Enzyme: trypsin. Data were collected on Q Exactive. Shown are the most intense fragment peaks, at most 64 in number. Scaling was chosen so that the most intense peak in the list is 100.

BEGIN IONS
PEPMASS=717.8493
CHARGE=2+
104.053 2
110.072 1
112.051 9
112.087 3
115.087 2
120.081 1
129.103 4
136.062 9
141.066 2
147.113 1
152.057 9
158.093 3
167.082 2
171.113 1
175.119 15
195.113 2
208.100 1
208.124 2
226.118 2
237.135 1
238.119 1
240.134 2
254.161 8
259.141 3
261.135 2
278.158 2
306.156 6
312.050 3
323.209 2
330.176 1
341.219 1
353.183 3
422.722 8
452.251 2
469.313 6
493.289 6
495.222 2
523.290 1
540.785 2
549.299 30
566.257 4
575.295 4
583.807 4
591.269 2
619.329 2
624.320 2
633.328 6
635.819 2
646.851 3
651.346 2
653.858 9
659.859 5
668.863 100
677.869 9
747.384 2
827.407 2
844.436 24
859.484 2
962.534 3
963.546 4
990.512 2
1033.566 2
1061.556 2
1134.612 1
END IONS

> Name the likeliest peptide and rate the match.
VAS[Phospho]PRPPTAMATR
Match confidence: very high

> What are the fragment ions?
175.119 → y1
747.384 → y7
844.436 → y8
422.722 → y8 2+
549.299 → y10 2+
171.113 → b2
591.269 → b5
158.093 → y1-NH3
259.141 → y2-NH3
330.176 → y3-NH3
827.407 → y8-NH3
540.785 → y10-NH3 2+
583.807 → y11-H3PO4 2+
619.329 → y12-H3PO4 2+
240.134 → b3-H3PO4
493.289 → b5-H3PO4
859.484 → b9-H3PO4
990.512 → b10-H3PO4
1061.556 → b11-H3PO4
668.863 → prec-H3PO4 2+
195.113 → internal PP
254.161 → internal PR
104.053 → imm M
112.087 → imm R-NH3

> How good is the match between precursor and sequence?
m/z calculated: 717.8498. Resulting error: -0.7 ppm.

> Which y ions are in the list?
y1, y7, y8 and y10.

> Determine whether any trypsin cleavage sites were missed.
None.